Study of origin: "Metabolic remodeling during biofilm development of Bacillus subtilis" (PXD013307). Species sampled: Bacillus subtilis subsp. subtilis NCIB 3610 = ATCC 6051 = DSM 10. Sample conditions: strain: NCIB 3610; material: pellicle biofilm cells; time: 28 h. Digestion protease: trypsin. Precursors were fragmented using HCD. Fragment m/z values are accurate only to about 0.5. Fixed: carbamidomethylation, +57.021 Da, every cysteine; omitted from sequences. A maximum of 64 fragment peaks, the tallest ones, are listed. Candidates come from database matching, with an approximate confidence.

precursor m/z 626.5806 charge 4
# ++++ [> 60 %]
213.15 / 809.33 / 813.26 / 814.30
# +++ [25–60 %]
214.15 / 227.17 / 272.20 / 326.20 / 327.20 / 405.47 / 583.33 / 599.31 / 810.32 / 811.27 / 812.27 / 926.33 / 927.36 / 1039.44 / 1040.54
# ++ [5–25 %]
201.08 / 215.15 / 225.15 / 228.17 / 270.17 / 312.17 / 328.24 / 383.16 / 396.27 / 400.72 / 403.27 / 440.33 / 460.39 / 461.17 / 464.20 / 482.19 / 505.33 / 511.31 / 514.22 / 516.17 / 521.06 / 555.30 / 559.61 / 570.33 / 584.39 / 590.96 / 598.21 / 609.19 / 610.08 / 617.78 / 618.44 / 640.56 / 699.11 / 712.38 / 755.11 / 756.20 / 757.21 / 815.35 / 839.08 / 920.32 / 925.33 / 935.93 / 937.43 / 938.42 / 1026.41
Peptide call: AVVVM(ox)DSDHIILSAVQPETVAHR (0.99)
Formula: C108H179N31O35S
Precursor error: +1.3 ppm
Intensity explained: 25%
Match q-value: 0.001
Organism: Bacillus subtilis
Matched peaks:
  312.17 y2
  383.16 y3
  482.19 y4
  583.33 y5
  712.38 y6
  809.33 y7
  405.47 y7(2+)
  937.43 y8
  270.17 b3
  516.17 b5
  699.11 b13(2+)
  464.20 y4-H2O
  839.08 b16-H2O(2+)
  584.39 y5 13C
  810.32 y7 13C
  938.42 y8 13C